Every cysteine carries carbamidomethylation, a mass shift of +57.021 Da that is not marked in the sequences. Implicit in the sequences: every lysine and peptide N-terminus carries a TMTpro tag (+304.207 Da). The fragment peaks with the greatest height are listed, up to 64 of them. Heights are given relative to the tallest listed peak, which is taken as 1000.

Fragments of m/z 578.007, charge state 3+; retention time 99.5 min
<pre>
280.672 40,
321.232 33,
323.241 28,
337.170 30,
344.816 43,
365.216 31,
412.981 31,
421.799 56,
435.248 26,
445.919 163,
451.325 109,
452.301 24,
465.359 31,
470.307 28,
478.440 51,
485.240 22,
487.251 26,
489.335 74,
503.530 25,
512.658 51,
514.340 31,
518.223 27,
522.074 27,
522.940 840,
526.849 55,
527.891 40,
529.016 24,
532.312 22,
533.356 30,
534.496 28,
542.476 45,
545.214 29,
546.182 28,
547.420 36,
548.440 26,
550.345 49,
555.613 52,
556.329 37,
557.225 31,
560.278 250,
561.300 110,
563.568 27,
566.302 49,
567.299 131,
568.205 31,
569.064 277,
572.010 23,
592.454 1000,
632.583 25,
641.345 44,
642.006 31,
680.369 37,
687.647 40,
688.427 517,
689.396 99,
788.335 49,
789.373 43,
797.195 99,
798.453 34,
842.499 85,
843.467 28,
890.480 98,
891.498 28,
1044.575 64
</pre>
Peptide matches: {"AIAQPGPILPSHLN": "favoured, 80%"}
Precursor neutral mass: 1730.999 Da
Matched peaks: 680.369 y6; 1044.575 y10; 489.335 b2; 688.427 b4; 842.499 b6

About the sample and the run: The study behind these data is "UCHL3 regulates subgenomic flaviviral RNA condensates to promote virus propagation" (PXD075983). The sample comes from Homo sapiens. Digestion of the proteins employed trypsin. Mass spectrometer Q Exactive HF, fragmentation CID.